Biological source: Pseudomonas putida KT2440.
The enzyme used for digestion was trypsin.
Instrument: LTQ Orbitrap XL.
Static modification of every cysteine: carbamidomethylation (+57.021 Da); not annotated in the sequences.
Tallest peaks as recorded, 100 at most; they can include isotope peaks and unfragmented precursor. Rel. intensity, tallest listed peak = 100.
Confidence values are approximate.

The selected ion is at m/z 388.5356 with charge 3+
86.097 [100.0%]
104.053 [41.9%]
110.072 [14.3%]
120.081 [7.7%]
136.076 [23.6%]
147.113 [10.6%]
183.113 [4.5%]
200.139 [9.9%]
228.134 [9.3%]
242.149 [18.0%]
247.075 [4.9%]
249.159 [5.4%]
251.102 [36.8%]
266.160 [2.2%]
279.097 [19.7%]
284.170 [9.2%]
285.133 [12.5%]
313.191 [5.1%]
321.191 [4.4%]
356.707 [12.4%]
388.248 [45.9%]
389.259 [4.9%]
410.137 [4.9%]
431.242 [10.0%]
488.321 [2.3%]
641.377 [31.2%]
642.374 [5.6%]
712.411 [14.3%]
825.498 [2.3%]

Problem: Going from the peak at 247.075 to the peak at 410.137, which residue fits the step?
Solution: A difference of 163.062 is observed; it matches tyrosine (Y), residue mass 163.063.

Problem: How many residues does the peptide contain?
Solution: Residues: 9.

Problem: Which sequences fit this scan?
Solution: MDYLPLFHK (confidence 99%)

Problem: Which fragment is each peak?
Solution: y1+ 147.113, y2+ 284.170, y3+ 431.242, y5+ 641.377, y5++ 321.191, b2+ 247.075, b3+ 410.137, y2-H2O+ 266.160, int DY-CO 251.102, int DY 279.097, int FH 285.133, immonium L/I 86.097, immonium M 104.053, immonium H 110.072, immonium F 120.081, immonium Y 136.076, y5+ M+1 642.374